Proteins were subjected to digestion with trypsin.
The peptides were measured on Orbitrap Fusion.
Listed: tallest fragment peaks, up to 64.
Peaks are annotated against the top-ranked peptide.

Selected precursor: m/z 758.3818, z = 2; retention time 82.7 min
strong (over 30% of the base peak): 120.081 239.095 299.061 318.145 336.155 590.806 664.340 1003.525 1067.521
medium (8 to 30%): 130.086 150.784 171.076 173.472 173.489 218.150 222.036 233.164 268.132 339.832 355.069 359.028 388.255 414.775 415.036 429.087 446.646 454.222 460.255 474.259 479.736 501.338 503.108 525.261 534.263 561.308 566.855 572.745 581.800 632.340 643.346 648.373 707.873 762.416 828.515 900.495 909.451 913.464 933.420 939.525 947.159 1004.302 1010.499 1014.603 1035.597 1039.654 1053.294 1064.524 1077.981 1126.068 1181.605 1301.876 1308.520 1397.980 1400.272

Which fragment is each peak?
imm F 120.081; y1-NH3 130.086; b2-H2O 171.076; y2 218.150; b3-H2O 318.145; b3 336.155; y4 388.255; y5 501.338; y10-H2O++ 525.261; y10++ 534.263; y11-H2O++ 581.800; y11++ 590.806; y12-CH4SO++ 632.340; y6 648.373; y12++ 664.340; y7 762.416; y8 909.451; y10-CH4SO 1003.525; y9 1010.499; y10 1067.521

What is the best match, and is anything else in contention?
TSFLGTM(ox)NM(ox)LGLAK [0.99]